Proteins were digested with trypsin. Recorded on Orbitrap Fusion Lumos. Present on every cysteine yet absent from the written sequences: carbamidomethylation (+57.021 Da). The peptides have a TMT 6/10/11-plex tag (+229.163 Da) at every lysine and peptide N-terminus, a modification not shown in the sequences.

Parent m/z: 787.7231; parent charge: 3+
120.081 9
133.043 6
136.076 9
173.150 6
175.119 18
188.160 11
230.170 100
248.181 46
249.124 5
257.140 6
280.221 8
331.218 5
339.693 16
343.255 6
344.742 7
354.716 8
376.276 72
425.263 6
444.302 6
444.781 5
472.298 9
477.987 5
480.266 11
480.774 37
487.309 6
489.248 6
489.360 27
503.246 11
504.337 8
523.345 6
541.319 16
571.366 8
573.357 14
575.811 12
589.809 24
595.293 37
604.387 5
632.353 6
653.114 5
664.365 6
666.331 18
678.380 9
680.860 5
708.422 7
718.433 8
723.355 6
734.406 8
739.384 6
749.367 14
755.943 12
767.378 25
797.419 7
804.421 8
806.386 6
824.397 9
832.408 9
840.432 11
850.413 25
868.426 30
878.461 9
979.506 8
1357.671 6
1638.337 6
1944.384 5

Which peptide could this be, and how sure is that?
SYDATTHFETTCNDIK (near certain, 99%)

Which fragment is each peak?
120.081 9 F immonium
133.043 6 C(cam) immonium
136.076 9 Y immonium
173.150 6 ?
175.119 18 ?
188.160 11 ?
230.170 100 cleaved tag
248.181 46 ?
249.124 5 ?
257.140 6 ?
280.221 8 ?
331.218 5 ?
339.693 16 ?
343.255 6 ?
344.742 7 ?
354.716 8 ?
376.276 72 y1
425.263 6 ?
444.302 6 ?
444.781 5 ?
472.298 9 ?
477.987 5 ?
480.266 11 b2
480.774 37 ?
487.309 6 ?
489.248 6 ?
489.360 27 y2
503.246 11 b7(2+)
504.337 8 ?
523.345 6 ?
541.319 16 ?
571.366 8 ?
573.357 14 ?
575.811 12 ?
589.809 24 ?
595.293 37 b3
604.387 5 y3
632.353 6 ?
653.114 5 ?
664.365 6 ?
666.331 18 b4
678.380 9 ?
680.860 5 ?
708.422 7 ?
718.433 8 y4
723.355 6 ?
734.406 8 ?
739.384 6 a5
749.367 14 b5-18
755.943 12 ?
767.378 25 b5
797.419 7 ?
804.421 8 ?
806.386 6 ?
824.397 9 ?
832.408 9 ?
840.432 11 a6
850.413 25 b6-18
868.426 30 b6
878.461 9 y5
979.506 8 y6
1357.671 6 ?
1638.337 6 ?
1944.384 5 ?

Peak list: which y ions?
y1, y2, y3, y4, y5 and y6.

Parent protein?
Rab GDP dissociation inhibitor alpha (Gdi1, P50396), residues 403 to 418.

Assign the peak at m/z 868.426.
m/z 868.426 represents b6, namely the first 6 residues (SYDATT), charge 1+.

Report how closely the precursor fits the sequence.
Computed m/z 787.7193, giving +4.8 ppm error.